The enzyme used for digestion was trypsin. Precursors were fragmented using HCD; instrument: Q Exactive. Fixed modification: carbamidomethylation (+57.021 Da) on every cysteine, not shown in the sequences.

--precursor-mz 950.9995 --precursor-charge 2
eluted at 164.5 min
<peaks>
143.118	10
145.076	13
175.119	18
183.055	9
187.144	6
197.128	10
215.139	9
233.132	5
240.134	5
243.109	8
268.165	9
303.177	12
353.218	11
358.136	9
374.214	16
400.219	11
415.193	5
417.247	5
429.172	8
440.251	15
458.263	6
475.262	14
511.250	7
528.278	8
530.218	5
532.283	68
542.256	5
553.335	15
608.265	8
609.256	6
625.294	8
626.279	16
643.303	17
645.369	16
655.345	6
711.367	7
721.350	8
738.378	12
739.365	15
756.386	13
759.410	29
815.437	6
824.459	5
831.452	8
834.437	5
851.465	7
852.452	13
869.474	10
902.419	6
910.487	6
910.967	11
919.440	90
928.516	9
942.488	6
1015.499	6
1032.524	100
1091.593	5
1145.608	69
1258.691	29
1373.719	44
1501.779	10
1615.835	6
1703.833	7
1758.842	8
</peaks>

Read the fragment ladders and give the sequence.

Precursor: m/z 950.9995; charge: 2+; neutral mass: 1899.984 Da.

For the y series, read from the C-terminus and start from water plus a proton (19.018):
y1 175.119: +156.101 = R
y2 303.177: +128.058 = Q
y3 374.214: +71.037 = A
y4 475.262: +101.048 = T
y5 532.283: +57.021 = G
y6 645.369: +113.086 = L/I
y7 759.410: +114.041 = N
y8 919.440: +160.030 = C(+57.02)
y9 1032.524: +113.084 = L/I
y10 1145.608: +113.084 = L/I
y11 1258.691: +113.083 = L/I
y12 1373.719: +115.028 = D
y13 1501.779: +128.060 = Q
Final y -> MH+: 399.21 = a gap of unknown composition

Starting from a proton (1.007), the b series reads from the N-terminus:
b2 215.139: +214.132 = tentatively L/I + T, order unknown
b4 400.219: +185.080 = tentatively A + N, or G + Q, order unknown
b5 528.278: +128.059 = Q
b6 643.303: +115.025 = D
b7 756.386: +113.083 = L/I
b8 869.474: +113.088 = L/I

So far the sequence reads (214.132 Da)(185.080 Da)QDLLLCNLGTAQR, with masses in place of the unread parts. Leu and Ile weigh the same, so both are written L.

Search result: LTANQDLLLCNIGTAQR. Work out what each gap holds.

LT weighs 214.132, for the gap of 214.132.
AN weighs 185.080, for the gap of 185.080.
The peptide's calculated mass is 1899.984 Da.

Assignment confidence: 0.99
Labelled peaks: 1032.524 y9; 919.440 y8; 1145.608 y10; 532.283 y5; 1373.719 y12; 759.410 y7; 1258.691 y11; 175.119 y1; 643.303 b6; 374.214 y3; 626.279 b6-NH3; 645.369 y6; 739.365 b7-NH3; 475.262 y4; 756.386 b7; 852.452 b8-NH3; 303.177 y2; 738.378 b7-H2O; 400.219 b4; 869.474 b8; 1501.779 y13; 197.128 b2-H2O; 268.165 b3-H2O; 215.139 b2; 358.136 internal NQD; 429.172 internal ANQD; 528.278 b5; 243.109 internal NQ; 625.294 b6-H2O; 851.465 b8-H2O; 511.250 b5-NH3; 942.488 p-NH3²⁺; 187.144 a2; 1015.499 y9-NH3; 902.419 y8-NH3; 415.193 internal TANQ